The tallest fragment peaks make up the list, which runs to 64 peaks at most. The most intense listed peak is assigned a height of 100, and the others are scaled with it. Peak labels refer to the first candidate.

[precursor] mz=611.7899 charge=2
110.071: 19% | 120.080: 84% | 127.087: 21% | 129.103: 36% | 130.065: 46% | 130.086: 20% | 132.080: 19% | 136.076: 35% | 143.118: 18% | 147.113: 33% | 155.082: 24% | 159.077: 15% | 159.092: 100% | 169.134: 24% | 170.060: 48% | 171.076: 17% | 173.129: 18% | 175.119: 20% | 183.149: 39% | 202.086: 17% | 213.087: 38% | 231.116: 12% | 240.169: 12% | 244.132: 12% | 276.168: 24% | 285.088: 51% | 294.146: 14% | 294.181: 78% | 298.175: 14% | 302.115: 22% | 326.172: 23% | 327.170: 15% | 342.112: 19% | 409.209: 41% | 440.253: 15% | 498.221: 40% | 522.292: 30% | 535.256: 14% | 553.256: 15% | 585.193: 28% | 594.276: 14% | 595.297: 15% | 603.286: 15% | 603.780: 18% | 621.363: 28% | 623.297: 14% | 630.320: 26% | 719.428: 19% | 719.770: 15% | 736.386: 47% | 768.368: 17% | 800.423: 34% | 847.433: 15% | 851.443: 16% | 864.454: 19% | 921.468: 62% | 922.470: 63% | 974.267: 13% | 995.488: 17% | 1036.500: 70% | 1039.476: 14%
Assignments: imm. W at 159.092 | imm. F at 120.080 | y(2) at 294.181 | y(9) at 1036.500 | y(8) 13C at 922.470 | y(8) at 921.468 | y(6) at 736.386 | y(3) at 409.209 | y(1)-H2O at 129.103 | y(1) at 147.113 | y(4) at 522.292 | b(5)-NH3 at 585.193 | y(5) at 621.363 | b(2) at 302.115 | y(1)-NH3 at 130.086 | y(7) at 864.454 | precursor-NH3++ at 603.286
Ranked matches: {"WDGQDVLDFK": "almost certain, 99%"}
Modified residues: none
Precursor error: -1.1 ppm
Matched intensity: 45%
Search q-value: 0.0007
Protein match: Peroxisomal acyl-coenzyme A oxidase 3 (Acox3, Q63448)
Location: 39-48
Termini: one end was not made by the enzyme

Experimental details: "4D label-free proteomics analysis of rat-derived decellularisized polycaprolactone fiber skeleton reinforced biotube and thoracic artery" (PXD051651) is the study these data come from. The sample comes from Rattus norvegicus. Recorded for this sample: material: decellularized polycaprolactone fiber reinforced biotube. Proteolytic enzyme: trypsin. How were the spectra acquired? On Orbitrap Fusion, using HCD.